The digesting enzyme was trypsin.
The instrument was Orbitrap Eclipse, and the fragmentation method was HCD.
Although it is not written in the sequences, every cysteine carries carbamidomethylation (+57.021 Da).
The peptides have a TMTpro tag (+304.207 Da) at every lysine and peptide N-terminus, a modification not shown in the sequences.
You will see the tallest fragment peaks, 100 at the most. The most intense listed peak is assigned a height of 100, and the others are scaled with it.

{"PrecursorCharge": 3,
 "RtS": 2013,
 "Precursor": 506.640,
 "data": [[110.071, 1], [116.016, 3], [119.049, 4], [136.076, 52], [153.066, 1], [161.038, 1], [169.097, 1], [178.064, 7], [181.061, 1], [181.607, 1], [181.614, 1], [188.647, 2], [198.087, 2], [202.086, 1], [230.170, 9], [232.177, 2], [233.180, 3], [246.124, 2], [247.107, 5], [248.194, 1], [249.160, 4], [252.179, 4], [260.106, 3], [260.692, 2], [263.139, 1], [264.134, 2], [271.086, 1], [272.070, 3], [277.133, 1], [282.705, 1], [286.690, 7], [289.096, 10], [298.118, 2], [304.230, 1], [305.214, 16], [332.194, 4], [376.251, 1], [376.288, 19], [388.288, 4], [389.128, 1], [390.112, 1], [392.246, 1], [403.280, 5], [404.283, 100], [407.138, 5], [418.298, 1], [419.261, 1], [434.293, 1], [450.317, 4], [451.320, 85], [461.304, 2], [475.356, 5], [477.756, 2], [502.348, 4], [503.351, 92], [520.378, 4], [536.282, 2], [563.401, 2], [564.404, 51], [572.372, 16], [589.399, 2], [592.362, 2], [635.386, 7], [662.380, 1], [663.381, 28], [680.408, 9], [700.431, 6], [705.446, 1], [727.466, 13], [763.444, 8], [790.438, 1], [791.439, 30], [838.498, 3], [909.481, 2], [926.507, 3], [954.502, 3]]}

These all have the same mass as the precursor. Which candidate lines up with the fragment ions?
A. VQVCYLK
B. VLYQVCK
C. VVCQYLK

VVCQYLK, option C.

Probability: 0.99
Peak annotations: [(136.076, "Y immonium"), (260.106, "internal VC"), (282.705, "y2 2+"), (289.096, "internal CQ"), (305.214, "tag ion"), (376.288, "a1"), (404.283, "b1"), (434.293, "y1-NH3"), (451.320, "y1"), (475.356, "a2"), (503.351, "b2"), (564.404, "y2"), (635.386, "a3"), (663.381, "b3"), (727.466, "y3"), (763.444, "a4"), (791.439, "b4"), (838.498, "y4-NH3"), (926.507, "a5"), (954.502, "b5")]